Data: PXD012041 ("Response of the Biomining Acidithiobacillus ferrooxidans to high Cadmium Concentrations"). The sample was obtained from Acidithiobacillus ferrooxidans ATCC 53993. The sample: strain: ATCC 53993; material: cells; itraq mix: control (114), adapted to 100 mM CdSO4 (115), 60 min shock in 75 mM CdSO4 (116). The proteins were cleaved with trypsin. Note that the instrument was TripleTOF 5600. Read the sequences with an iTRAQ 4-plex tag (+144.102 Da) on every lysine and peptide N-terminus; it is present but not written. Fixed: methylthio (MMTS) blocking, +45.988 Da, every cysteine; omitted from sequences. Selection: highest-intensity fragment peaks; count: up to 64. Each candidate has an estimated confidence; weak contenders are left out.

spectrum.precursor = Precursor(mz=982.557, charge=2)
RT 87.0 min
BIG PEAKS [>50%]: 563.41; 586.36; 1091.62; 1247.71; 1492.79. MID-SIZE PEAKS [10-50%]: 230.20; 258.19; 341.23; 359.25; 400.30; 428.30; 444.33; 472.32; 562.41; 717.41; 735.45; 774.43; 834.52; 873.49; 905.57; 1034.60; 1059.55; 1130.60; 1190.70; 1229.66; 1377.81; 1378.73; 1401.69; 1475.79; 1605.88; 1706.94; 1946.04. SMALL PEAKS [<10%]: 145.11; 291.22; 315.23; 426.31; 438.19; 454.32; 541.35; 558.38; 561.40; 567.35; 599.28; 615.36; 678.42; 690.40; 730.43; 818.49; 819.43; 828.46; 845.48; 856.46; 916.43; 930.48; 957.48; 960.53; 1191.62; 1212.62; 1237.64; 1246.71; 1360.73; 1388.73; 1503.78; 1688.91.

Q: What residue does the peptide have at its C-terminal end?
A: Lysine (K)

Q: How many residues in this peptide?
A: Peptide length = 15 residues.

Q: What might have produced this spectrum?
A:
- ITLNMGVGEAVGDKK, firm

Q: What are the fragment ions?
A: 230.20 (a1+), 258.19 (b1+), 341.23 (b2-H2O+), 359.25 (b2+), 444.33 (a3+), 454.32 (b3-H2O+), 472.32 (b3+), 563.41 (y2+), 586.36 (b4+), 615.36 (y10-H2O++), 678.42 (y3+), 717.41 (b5+), 735.45 (y4+), 774.43 (b6+), 828.46 (b14-H2O++), 834.52 (y5+), 856.46 (b7-NH3+), 873.49 (b7+), 905.57 (y6+), 1034.60 (y7+), 1059.55 (b9+), 1091.62 (y8+), 1130.60 (b10+), 1190.70 (y9+), 1212.62 (b11-NH3+), 1229.66 (b11+), 1247.71 (y10+), 1360.73 (y11-H2O+), 1378.73 (y11+), 1401.69 (b13+), 1475.79 (y12-NH3+), 1492.79 (y12+), 1605.88 (y13+), 1688.91 (y14-H2O+), 1706.94 (y14+)

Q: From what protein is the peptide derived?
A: Large ribosomal subunit protein uL5 (rplE, A0A2W1K7E4), residues 35 to 49.